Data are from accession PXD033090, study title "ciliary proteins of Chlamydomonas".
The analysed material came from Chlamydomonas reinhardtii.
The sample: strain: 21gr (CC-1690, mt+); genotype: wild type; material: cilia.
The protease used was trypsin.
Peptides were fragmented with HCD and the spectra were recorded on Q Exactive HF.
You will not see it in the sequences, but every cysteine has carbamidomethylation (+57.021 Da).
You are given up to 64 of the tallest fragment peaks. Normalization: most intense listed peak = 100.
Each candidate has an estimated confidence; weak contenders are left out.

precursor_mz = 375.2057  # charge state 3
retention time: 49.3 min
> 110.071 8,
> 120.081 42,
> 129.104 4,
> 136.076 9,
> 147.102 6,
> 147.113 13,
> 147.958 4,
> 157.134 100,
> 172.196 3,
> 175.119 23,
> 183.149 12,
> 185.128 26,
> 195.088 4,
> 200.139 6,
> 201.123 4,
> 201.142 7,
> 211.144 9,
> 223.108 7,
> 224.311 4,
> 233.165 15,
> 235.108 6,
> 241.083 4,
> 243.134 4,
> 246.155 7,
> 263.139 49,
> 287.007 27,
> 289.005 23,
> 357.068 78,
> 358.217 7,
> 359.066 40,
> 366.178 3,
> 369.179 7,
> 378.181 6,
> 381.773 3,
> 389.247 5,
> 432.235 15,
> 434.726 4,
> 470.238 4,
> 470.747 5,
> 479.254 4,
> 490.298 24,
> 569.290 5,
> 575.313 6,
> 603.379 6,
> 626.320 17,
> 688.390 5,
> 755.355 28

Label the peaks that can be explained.
* 175.119 = y1 +R
* 246.155 = y2 +A
* 432.235 = y3 +W
* 569.290 = y4 +H
* 626.320 = y5 +G
* 755.355 = y6 +E
* 378.181 = y6(2+)
* 434.726 = y7(2+) +I
* 470.238 = y8(2+) +A
* 185.128 = b2 +AL
* 369.179 = y6-H2O(2+)
* 157.134 = a2
* 110.071 = H immonium

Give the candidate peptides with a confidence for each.
* ALAIEGHWAR [firm]